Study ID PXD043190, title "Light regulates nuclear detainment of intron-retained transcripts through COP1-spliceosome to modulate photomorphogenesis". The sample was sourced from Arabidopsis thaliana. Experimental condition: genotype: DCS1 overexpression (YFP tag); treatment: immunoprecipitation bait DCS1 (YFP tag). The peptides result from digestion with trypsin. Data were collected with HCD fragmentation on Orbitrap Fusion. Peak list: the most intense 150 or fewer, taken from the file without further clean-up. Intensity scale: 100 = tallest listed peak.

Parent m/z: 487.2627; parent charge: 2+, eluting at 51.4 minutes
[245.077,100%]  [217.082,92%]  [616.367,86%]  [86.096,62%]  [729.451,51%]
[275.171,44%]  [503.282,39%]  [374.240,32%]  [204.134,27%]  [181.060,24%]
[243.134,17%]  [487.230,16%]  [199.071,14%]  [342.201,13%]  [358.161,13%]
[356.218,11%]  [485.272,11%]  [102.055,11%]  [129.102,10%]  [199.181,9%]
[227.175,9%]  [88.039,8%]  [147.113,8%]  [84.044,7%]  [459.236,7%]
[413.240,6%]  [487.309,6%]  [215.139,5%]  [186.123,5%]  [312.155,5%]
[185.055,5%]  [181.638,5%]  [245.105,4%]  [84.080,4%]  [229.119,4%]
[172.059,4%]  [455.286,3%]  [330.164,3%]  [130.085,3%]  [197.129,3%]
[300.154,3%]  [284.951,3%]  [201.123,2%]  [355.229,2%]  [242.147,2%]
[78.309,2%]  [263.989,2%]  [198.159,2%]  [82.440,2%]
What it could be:
  DEILEVAGK: 0.99
PTMs: none
Monoisotopic mass: 972.5128 Da
Matched intensity: 87%
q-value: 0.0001
Observed mass: 972.511 Da
What each peak is: immonium E-H2O (84.044); immonium K-NH3 (84.080); immonium L/I (86.096); a1 (88.039); immonium E (102.055); y1-H2O (129.102); y1-NH3 (130.085); y1 (147.113); y2-H2O (186.123); internal IL-CO (199.181); internal EV-CO (201.123); y2 (204.134); internal EI-CO (215.139); a2 (217.082); internal IL (227.175); internal EV (229.119); internal EI (243.134); b2 (245.077); y3 (275.171); internal EVA (300.154); a3 (330.164); internal LEV (342.201); internal EIL (356.218); b3 (358.161); y4 (374.240); internal LEVA (413.240); internal ILEV (455.286); y5-H2O (485.272); y5 (503.282); y6 (616.367); y7 (729.451)